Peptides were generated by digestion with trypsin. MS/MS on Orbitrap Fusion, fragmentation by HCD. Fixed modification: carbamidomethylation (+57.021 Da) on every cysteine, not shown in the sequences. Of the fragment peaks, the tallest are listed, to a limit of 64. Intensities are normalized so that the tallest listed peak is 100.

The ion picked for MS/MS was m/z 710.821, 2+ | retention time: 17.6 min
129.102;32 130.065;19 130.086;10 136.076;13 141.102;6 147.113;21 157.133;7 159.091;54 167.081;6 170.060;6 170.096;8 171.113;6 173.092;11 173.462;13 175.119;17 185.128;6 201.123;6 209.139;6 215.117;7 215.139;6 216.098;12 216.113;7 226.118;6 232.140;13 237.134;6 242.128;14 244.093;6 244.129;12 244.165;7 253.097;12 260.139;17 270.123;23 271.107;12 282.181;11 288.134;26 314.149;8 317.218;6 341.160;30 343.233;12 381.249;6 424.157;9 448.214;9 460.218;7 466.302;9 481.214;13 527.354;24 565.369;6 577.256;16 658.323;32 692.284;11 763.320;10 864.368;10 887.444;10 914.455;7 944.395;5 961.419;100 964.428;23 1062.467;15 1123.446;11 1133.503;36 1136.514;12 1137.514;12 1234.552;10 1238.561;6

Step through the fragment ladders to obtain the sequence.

At charge 2+, a precursor m/z of 710.821 gives a neutral mass of 1419.627 Da.

From a start of water plus a proton (19.018), the y ions read from the C-terminal end:
y1 175.119: +156.101 = R
y2 232.140: +57.021 = G
y4 448.214: +216.074 = perhaps D + T, or E + S (order unknown)
y5 577.256: +129.042 = E
y6 692.284: +115.028 = D
y7 763.320: +71.036 = A
y8 864.368: +101.048 = T
y9 961.419: +97.051 = P
y10 1062.467: +101.048 = T
y11 1133.503: +71.036 = A
y12 1234.552: +101.049 = T
From the last y ion up to MH+: 186.08 = W

b ions, from the N-terminus, starting at a proton (1.007):
b2 288.134: +287.127 = perhaps M + R, or T + W (order unknown)
b4 460.218: +172.084 = perhaps A + T (order unknown)
b6 658.323: +198.105 = perhaps P + T (order unknown)

Sequence with mass gaps: WTATPTADE{216.074}GR.

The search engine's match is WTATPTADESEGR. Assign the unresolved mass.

216.074: SE, 216.075 by calculation
The whole peptide comes to 1419.627 Da, against 1419.627 measured.

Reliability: 99%
Annotation: 961.419 is y9, 159.091 is immonium W, 1133.503 is y11, 658.323 is b6, 341.160 is b3-H2O, 288.134 is b2, 270.123 is b2-H2O, 175.119 is y1, 260.139 is a2, 577.256 is y5, 1062.467 is y10, 232.140 is y2, 481.214 is y9^2, 173.092 is int(TA), 692.284 is y6, 1234.552 is y12, 763.320 is y7, 864.368 is y8, 448.214 is y4, 460.218 is b4, 944.395 is y9-NH3